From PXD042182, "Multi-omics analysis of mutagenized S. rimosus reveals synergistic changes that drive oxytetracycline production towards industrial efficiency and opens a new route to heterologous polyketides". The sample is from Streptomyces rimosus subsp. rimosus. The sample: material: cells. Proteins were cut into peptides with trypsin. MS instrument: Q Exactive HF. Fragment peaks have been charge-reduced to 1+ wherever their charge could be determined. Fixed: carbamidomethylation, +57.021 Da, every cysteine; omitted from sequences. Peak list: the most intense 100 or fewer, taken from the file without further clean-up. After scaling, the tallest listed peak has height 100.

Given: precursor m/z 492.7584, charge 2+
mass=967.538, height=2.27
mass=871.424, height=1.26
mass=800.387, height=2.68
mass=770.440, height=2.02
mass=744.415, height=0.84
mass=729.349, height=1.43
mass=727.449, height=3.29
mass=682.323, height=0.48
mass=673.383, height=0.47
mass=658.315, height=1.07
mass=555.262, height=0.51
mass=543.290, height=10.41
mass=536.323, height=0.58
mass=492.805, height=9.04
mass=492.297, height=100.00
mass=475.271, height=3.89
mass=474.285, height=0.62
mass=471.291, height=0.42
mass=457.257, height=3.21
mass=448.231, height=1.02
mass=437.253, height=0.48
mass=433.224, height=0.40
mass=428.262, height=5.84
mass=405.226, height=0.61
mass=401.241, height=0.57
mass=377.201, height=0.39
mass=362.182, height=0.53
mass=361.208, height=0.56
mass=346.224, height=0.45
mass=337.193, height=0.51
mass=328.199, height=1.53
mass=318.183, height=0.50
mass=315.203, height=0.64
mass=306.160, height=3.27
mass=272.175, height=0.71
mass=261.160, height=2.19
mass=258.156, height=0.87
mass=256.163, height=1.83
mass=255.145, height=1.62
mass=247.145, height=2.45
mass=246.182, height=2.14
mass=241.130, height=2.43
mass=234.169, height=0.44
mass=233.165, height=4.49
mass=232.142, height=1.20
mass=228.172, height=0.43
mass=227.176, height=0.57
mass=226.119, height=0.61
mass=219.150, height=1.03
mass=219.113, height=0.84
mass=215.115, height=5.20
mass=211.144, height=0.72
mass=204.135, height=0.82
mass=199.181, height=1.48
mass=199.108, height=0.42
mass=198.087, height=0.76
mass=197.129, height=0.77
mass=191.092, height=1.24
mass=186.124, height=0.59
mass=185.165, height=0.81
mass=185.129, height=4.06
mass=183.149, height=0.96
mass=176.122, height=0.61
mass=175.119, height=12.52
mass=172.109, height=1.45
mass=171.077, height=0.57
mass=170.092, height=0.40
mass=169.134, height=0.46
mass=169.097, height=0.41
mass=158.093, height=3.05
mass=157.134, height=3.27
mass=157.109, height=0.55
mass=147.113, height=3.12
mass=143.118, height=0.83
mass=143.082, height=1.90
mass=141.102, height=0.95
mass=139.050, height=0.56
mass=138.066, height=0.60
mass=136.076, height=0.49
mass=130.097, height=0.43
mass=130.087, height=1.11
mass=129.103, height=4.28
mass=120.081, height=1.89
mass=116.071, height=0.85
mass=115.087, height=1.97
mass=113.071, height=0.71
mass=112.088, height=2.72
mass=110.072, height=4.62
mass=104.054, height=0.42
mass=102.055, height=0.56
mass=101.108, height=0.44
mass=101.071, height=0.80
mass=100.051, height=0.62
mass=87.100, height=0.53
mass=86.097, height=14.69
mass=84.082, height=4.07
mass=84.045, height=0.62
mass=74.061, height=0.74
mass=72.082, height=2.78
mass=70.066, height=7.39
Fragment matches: y1 175.119; y5 543.290; y6 658.315; y7 729.349; y8 800.387; y9 871.424; b2 185.129; b3 256.163; y1-H2O 157.109; y1-NH3 158.093; a2 157.134; a3 228.172; Imm-P 70.066; Imm-E-H2O 84.045; Imm-L/I 86.097; Imm-E 102.055; Imm-R-NH3 112.088; Imm-L/I M+1 87.100; y1 M+1 176.122
Possible identities:
#1 LAAADPEAAR	confident
Modified residues: none | Precursor error: -1.4 ppm | Cleavages seen: 6 of 9 | Protein match: tRNA dimethylallyltransferase (miaA, A0ABY3YYZ5) | Protein positions: 146-155 | Species: Streptomyces rimosus | Precursor neutral mass: 983.502 Da